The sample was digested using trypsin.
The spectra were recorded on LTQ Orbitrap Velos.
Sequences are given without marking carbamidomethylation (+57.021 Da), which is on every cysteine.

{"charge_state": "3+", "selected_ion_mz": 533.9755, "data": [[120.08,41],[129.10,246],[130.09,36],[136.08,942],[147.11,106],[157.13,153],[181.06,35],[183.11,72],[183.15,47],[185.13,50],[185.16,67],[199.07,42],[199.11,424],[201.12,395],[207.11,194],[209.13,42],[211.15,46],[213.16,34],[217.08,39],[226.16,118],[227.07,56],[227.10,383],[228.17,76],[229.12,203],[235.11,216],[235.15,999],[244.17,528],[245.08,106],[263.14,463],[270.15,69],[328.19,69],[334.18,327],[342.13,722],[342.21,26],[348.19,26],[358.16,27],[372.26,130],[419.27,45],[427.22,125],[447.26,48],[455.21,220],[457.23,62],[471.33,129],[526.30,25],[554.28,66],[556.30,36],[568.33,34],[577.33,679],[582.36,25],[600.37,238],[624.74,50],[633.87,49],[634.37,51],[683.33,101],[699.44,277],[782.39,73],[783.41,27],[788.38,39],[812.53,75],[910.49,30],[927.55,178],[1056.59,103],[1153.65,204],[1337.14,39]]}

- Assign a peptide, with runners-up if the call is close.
  VYALPEDIVEVKPK
Match probability: 99%

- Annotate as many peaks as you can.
  147.11 y1, 244.17 y2, 372.26 y3, 471.33 y4, 600.37 y5, 699.44 y6, 812.53 y7, 927.55 y8, 1056.59 y9, 1153.65 y10, 577.33 y10^2, 633.87 y11^2, 263.14 b2, 334.18 b3, 447.26 b4, 788.38 b7, 129.10 y1-H2O, 130.09 y1-NH3, 226.16 y2-H2O, 582.36 y5-H2O, 568.33 y10-H2O^2, 235.15 a2, 419.27 a4, 157.13 int(AL-CO), 183.15 int(LP-CO), 185.13 int(AL), 185.16 int(IV-CO), 199.11 int(PE-CO), 201.12 int(DI-CO), 207.11 int(YA-CO), 211.15 int(LP), 213.16 int(IV), 217.08 int(ED-CO), 227.07 int(ED-H2O), 227.10 int(PE), 228.17 int(VK), 229.12 int(DI), 235.11 int(YA), 245.08 int(ED), 328.19 int(DIV), 342.13 int(PED), 348.19 int(YAL), 358.16 int(EDI), 455.21 int(LPED), 457.23 int(EDIV), 554.28 int(PEDIV), 683.33 int(PEDIVE), 136.08 imm Y, 634.37 y11^2 isotope

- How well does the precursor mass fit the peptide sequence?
  Error in ppm: +7.9 (calculated m/z 533.9713).